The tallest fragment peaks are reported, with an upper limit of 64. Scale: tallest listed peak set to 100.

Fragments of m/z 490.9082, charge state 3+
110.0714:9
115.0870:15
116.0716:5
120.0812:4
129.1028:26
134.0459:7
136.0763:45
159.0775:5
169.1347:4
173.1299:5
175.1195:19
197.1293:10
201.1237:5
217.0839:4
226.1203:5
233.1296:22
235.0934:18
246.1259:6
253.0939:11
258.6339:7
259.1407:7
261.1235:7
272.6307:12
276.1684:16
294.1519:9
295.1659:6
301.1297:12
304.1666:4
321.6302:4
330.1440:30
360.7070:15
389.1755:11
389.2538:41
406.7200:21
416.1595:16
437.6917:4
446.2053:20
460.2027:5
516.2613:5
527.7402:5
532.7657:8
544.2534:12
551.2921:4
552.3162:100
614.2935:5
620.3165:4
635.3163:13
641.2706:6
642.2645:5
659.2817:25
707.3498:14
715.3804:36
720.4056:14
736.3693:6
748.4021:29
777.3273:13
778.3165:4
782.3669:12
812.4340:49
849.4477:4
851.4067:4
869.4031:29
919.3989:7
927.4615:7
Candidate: DKYHDPYYLTR 0.99
Mods: none; Theoretical neutral mass: 1469.6939 Da; Precursor error: +6.0 ppm; Intensity explained: 61%; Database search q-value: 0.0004; From protein: 4Fe-4S dicluster domain-containing protein (SAMN02745219_00970, A0A1M6DMA9); Residues: 109-119; Observed mass: 1469.703 Da
Marked peaks:
552.32	y4
812.43	y6
136.08	immonium Y
389.25	y3
715.38	y5
330.14	b5^2
659.28	b5
233.13	internal PY-CO
406.72	y6^2
175.12	y1
416.16	internal YHD
276.17	y2
544.25	b4
301.13	internal YH
272.63	b4^2
253.09	internal HD
110.07	immonium H
532.77	y8^2
261.12	internal PY
927.46	y7
919.40	b7
259.14	y2-NH3
641.27	b5-H2O
516.26	a4
614.29	y9^2
226.12	b2-H2O
460.20	b7^2
321.63	b5-NH3^2

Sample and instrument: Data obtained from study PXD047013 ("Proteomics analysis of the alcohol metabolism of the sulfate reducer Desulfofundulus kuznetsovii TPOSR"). Sample species: Desulfofundulus sp. TPOSR. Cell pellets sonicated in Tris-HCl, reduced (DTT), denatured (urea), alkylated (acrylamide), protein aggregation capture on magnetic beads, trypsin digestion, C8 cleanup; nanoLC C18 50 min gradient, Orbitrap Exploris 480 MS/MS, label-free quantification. Sample details: strain: TPOSR (DSM 110707); genome: GCF_011393055.1; material: cells; treatment: methanol (20 mM) as electron donor; time: mid-exponential phase. Protein cleavage by trypsin. Spectra were acquired by HCD fragmentation; the instrument was Orbitrap Exploris 480.